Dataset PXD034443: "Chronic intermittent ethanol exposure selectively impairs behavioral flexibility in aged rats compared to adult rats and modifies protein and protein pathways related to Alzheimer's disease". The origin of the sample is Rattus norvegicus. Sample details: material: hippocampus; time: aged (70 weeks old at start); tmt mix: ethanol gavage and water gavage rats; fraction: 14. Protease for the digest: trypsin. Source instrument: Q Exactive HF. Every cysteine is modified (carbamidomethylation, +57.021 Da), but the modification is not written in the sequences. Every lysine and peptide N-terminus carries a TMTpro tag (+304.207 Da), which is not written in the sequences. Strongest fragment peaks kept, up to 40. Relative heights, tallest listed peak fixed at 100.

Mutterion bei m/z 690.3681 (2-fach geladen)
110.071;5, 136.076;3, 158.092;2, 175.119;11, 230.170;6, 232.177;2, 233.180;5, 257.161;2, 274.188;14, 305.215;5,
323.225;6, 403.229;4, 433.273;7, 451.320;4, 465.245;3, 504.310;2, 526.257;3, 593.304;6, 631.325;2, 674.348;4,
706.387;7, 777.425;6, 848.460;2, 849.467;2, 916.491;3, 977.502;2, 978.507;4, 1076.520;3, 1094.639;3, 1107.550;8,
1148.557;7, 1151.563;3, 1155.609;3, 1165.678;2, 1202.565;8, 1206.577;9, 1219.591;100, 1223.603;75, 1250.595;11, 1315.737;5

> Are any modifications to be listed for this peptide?
No modification to report.

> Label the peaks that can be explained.
y(1) +R (175.119); y(2) +V (274.188); y(3) +E (403.229); y(6) +AAE (674.348); b(1) +C (465.245); b(2) +Q (593.304); b(3) +L (706.387); b(4) +A (777.425); b(5) +A (848.460); b(6) +E (977.502); y(1)-NH3 (158.092); y(2)-NH3 (257.161); tag ion (305.215)

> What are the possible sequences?
CQLAAEEVR - 99%

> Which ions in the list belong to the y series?
y1, y2, y3 and y6.

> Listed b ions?
b1, b2, b3, b4, b5 and b6.

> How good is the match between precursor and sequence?
The expected m/z is 690.3672, making the error +1.2 ppm.

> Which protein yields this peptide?
C2CD2-like (C2cd2l, F7EUW3), residues 154 to 162.